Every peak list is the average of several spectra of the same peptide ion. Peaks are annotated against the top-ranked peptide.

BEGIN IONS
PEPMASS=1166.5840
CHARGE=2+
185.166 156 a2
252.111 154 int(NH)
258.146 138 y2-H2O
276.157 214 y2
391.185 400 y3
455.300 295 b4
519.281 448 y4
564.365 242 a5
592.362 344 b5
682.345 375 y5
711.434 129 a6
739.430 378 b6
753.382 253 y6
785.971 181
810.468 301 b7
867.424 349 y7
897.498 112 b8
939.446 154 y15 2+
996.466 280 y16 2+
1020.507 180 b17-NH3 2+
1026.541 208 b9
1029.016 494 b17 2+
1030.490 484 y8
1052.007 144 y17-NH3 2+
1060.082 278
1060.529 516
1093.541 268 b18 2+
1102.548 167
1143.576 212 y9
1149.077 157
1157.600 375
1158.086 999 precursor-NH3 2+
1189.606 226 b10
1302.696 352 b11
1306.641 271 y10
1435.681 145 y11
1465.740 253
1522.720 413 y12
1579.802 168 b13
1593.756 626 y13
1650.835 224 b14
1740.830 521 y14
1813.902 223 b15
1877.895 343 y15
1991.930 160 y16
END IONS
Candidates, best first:
- VIKNHFASEYIYNAYKDEK - 99%
Molecular formula: C108H158N26O32 | Calculated monoisotopic mass: 2331.1535 Da | Backbone bonds with an ion: 16 of 18 | From protein: Bifunctional aldehyde-alcohol dehydrogenase AdhE (adhE, P0A9Q7) | Residues: 66-84 | Stretches of unproven order: V1-K3

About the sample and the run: The sample originates from Escherichia coli. MS/MS fragmentation: HCD.